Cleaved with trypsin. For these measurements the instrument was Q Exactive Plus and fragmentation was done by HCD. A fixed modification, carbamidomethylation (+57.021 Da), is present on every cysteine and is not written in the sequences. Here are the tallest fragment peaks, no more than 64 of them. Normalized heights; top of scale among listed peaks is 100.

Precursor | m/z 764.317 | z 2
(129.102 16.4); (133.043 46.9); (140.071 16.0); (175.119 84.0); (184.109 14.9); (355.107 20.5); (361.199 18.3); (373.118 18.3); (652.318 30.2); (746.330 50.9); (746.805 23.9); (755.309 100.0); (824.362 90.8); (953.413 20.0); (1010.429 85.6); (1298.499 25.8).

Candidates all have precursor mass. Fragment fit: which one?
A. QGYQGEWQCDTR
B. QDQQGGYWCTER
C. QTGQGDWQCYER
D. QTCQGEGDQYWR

D, that is, QTCQGEGDQYWR. b and y ion matches: 1 for A, 1 for B, 3 for C and 7 for D.

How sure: firm, 99%
Interpreted peaks:
imm(C(cam))	133.043
y1	175.119
y2	361.199
b3-17	373.118
y4	652.318
precursor-18^2+	755.309
y6	824.362
y7	953.413
y8	1010.429
y10	1298.499